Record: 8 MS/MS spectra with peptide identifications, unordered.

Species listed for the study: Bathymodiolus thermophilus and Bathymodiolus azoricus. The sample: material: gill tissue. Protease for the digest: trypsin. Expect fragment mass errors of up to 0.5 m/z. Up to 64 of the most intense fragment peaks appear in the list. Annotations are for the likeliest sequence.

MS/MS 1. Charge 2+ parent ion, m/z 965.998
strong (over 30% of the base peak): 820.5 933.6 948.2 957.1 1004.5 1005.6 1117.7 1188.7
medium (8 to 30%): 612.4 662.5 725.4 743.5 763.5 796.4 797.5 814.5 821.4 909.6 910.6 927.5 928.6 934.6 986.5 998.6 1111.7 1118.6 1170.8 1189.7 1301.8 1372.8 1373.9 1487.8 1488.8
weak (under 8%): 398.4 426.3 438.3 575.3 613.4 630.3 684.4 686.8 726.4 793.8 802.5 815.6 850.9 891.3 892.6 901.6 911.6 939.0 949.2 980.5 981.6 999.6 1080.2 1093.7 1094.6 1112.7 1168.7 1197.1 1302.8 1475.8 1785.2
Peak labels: y_10 (1004.5), y_8 (820.5), y_12 (1188.7), y_9 (933.6), y_11 (1117.7), y_10 13C (1005.6), precursor-H2O 2+ (957.1), b_10 (998.6), y_8 13C (821.4), y_7 (763.5), y_12 13C (1189.7), y_11 13C (1118.6), y_9 13C (934.6), b_8-NH3 (797.5), b_9 (927.5), b_8 (814.5), b_8-H2O (796.4), y_15 (1487.8), b_7-H2O (725.4), y_13 (1301.8), b_7 (743.5), y_14 (1372.8), b_6-H2O (612.4), b_9-NH3 (910.6), y_6 (662.5), y_10-H2O (986.5), y_15 13C (1488.8), b_9-H2O (909.6), b_9 13C (928.6), y_14 13C (1373.9), y_12-H2O (1170.8), b_11 (1111.7), y_4 (438.3), y_17 2+ (850.9), b_4-H2O (426.3), b_10-NH3 (981.6), y_18-H2O 2+ (892.6), b_10 13C (999.6), y_8-H2O (802.5), b_6 (630.3), b_11-H2O (1093.7), b_12 (1168.7), y_13 13C (1302.8), y_5 (575.3), b_15-H2O (1475.8), y_18 2+ (901.6), b_9-NH3 13C (911.6), b_11 13C (1112.7), b_10-H2O (980.5), b_8 13C (815.6)
Match: ETNVDALAIAIGTSHGAYK (confident)
Backbone bonds with an ion: 14 of 18

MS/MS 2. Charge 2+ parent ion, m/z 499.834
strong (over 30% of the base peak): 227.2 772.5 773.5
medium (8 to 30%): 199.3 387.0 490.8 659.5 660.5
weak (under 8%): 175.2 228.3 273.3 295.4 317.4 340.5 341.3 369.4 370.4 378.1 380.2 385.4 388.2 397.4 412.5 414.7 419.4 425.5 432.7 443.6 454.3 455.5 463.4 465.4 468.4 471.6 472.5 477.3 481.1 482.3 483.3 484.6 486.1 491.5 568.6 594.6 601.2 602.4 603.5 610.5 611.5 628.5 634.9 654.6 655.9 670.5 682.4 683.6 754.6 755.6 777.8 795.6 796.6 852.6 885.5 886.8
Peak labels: y_8 (772.5), y_8 13C (773.5), b_2 (227.2), precursor-H2O 2+ (490.8), y_7 (659.5), a_2 (199.3), y_8 2+ (387.0), y_7 13C (660.5), b_3 (340.5), y_6 (602.4), y_3 (317.4), y_8-H2O (754.6), b_6 (611.5), a_4 (369.4), y_9 (885.5), y_6 13C (603.5)
Match: ILLGTLALGK (confident)
Backbone bonds with an ion: 6 of 9

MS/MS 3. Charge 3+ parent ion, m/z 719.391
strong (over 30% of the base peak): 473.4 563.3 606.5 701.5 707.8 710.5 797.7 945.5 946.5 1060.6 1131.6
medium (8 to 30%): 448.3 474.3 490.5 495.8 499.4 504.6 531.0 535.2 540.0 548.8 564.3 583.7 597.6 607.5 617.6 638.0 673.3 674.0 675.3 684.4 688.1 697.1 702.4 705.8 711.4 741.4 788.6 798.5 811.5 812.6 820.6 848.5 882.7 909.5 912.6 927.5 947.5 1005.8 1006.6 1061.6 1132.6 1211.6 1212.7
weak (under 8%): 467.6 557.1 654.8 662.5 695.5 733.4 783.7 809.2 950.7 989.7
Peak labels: b_11 2+ (606.5), y_9 2+ (473.4), y_9 (945.5), y_5 (563.3), b_15 2+ (797.7), y_10 (1060.6), y_9 13C (946.5), y_11 (1131.6), y_10 13C (1061.6), b_15-H2O 2+ (788.6), y_10 2+ (531.0), b_10-H2O 2+ (540.0), b_11 (1211.6), y_5 13C (564.3), y_11 13C (1132.6), y_8 (848.5), b_7 (811.5), b_11 13C (1212.7), b_14 2+ (741.4), b_17 2+ or y_9-H2O (927.5), a_6 (684.4), b_10 2+ (548.8), b_8 (912.6), y_4-H2O (448.3), b_19 2+ or y_19-H2O 2+ (1005.8), b_12 2+ (654.8), y_18 2+ (950.7), b_6-NH3 (695.5), y_7 (733.4)
Match: QKLDQVVTIADPDGIPYGVK (confident)
Backbone bonds with an ion: 10 of 19

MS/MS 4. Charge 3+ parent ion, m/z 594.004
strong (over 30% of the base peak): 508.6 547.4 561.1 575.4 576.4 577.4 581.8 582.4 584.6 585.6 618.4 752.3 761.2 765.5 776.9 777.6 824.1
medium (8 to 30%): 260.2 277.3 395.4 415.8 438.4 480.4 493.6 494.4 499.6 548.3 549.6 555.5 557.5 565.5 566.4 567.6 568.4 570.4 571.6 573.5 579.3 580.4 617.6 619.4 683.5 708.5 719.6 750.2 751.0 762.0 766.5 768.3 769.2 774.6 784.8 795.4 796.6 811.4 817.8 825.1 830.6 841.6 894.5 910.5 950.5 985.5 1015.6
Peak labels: y_6 (618.4), y_14 2+ (776.9), b_14 2+ (761.2), y_7 (765.5), y_5 (547.4), b_10 2+ (581.8), b_9 2+ (508.6), y_15 3+ (561.1), b_15 2+ (817.8), y_6 13C (619.4), y_7 13C (766.5), b_11 2+ (617.6), y_10 2+ (549.6), b_7 (830.6), y_2 (260.2), y_9 (950.5), y_13 2+ (719.6), b_6 (683.5), y_5 13C (548.3), b_9 (1015.6), b_5 (570.4), b_7 2+ (415.8)
Match: VKDKVLFGQFAGTEIK (confident)
Backbone bonds with an ion: 11 of 15

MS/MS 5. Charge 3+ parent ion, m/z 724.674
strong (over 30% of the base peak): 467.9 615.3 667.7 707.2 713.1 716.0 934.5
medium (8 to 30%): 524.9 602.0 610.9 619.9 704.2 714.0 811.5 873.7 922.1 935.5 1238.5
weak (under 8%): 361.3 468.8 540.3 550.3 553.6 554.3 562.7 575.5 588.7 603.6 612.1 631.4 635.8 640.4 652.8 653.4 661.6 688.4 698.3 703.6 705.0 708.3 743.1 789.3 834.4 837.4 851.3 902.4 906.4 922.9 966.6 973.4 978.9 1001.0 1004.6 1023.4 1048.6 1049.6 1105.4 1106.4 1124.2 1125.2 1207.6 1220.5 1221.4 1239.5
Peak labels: y_8 (934.5), y_8 2+ (467.9), y_8 13C (935.5), b_12-H2O 2+ (610.9), y_9 2+ (524.9), y_6-H2O (704.2), b_12 (1238.5), b_12 2+ (619.9), b_12 13C (1239.5), y_12 2+ (661.6), y_3 (361.3), y_7 (837.4), b_9 (966.6), y_9 (1048.6), b_8 (851.3), b_12-H2O (1220.5), y_13 2+ (743.1), b_7 (688.4), b_8-NH3 (834.4), y_9 13C (1049.6), b_10 (1023.4)
Match: VGNTSDNYDGTNPDFTITLK (probable)
Backbone bonds with an ion: 8 of 19

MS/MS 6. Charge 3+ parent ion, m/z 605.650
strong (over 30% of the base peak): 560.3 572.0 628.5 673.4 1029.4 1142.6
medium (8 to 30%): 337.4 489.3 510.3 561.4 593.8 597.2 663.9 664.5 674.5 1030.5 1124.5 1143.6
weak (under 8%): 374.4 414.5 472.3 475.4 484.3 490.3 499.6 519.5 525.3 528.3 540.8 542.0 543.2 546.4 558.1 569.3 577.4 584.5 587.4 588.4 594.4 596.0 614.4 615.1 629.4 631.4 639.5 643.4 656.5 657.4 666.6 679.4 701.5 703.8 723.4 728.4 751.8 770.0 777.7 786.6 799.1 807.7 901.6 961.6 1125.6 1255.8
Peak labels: y_5 (560.3), y_6 (673.4), b_11 (1142.6), b_10 (1029.4), b_12 2+ (628.5), b_11 2+ (572.0), y_4 (489.3), b_11 13C (1143.6), y_5 13C (561.4), b_13 2+ (663.9), y_6 2+ (337.4), b_10 13C (1030.5), b_11-H2O (1124.5), y_6 13C (674.5), y_5-NH3 (543.2), b_11-H2O 13C (1125.6), y_3 (374.4), y_4 13C (490.3), y_7 (786.6), b_5 (484.3), y_8 (901.6), b_12 (1255.8), b_7 (728.4)
Match: LSIGLEDADDLIADINK (confident)
Backbone bonds with an ion: 8 of 16

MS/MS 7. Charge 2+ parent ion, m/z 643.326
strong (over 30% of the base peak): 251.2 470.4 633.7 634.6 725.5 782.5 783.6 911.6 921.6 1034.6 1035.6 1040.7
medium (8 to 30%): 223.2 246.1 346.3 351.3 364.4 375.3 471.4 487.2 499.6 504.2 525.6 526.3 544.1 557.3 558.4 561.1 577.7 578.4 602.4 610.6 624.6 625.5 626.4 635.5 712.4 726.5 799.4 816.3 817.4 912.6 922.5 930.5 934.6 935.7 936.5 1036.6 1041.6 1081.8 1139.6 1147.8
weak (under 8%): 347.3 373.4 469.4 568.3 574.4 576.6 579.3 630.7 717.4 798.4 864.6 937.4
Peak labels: y_8 (782.5), precursor-H2O 2+ (634.6), y_7 (725.5), y_9 (911.6), y_4 (470.4), y_10 (1040.7), y_8 13C (783.6), y_5 (557.3), b_4 (504.2), y_9 13C (912.6), b_8 (816.3), b_3 (375.3), y_7 13C (726.5), b_4-NH3 (487.2), b_5 (561.1), b_2 (246.1), b_5-NH3 (544.1), b_7-NH3 (712.4), b_8-NH3 (799.4), y_10 13C (1041.6), b_11 (1139.6), y_4 13C (471.4), y_5 13C (558.4), b_8 13C (817.4), b_8-H2O (798.4), y_3 (373.4)
Match: MNEEGPASPILK (confident)
Backbone bonds with an ion: 8 of 11

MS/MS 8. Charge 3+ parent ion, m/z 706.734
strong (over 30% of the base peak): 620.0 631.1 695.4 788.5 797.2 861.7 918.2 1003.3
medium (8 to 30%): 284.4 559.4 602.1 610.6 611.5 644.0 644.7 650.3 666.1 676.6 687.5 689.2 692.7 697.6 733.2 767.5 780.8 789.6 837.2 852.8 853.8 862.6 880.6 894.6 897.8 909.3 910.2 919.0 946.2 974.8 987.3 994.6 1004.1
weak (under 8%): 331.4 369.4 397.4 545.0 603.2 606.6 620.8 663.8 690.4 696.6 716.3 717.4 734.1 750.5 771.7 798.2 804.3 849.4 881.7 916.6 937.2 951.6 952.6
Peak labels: y_15 2+ (861.7), y_16 2+ (918.2), y_18 2+ (1003.3), y_7 (788.5), y_11 2+ (620.0), y_14 2+ (797.2), y_12 2+ (676.6), y_17 2+ (974.8), b_12 2+ (666.1), y_17 3+ (650.3), b_16 2+ (894.6), b_8 (880.6), y_7 13C (789.6), y_6 (687.5), y_5 (559.4), b_14 2+ (780.8), y_13 2+ (733.2), b_3 (284.4), b_7 (767.5), b_11 2+ (602.1), b_15 2+ (837.2), b_8 13C (881.7), b_13 2+ (716.3), y_8 (916.6), y_3 (331.4), b_10 2+ (545.0), b_4 (397.4), b_7-NH3 (750.5)
Match: IGLLEQLLHANQTQIDIAK (confident)
Backbone bonds with an ion: 15 of 18